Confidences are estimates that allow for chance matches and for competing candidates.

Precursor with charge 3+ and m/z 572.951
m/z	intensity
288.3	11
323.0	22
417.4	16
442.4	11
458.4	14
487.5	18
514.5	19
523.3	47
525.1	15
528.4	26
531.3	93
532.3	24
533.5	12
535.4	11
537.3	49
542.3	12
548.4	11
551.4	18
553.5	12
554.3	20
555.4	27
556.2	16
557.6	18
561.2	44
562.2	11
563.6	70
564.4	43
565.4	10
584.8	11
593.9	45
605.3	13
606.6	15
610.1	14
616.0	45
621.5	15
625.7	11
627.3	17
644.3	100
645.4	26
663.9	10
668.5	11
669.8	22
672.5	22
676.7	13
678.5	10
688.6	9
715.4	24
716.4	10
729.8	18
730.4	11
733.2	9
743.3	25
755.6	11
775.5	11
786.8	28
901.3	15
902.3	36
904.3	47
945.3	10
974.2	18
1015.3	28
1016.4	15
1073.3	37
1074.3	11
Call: SGNDIEKDDVLNELR - 99%
Modifications: none; Elemental formula: C70H117N21O29; Calculated mass: 1715.8326 Da; Cleavages seen: 8 of 14; Species: Bemisia tabaci; Observed mass: 1715.831 Da
Marked peaks: y5 at 644.3 | y4 at 531.3 | b10(2+) at 537.3 | b11(2+) at 593.9 | y10(2+) or b6 at 616.0 | b10 at 1073.3 | y13(2+) at 786.8 | y5 isotope at 645.4 | y6 at 743.3 | y4 isotope at 532.3 | b13(2+) at 715.4 | y11(2+) at 672.5 | y9(2+) at 551.4 | y12(2+) at 729.8 | b9 at 974.2 | b10 isotope at 1074.3

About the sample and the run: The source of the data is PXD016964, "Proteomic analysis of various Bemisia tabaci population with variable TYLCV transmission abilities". Sample: Bemisia tabaci. Experimental condition: material: whole adult insects; medium: cotton seedlings. The digestion used trypsin. Run on LTQ Orbitrap Velos. Fragment m/z values are accurate only to about 0.5.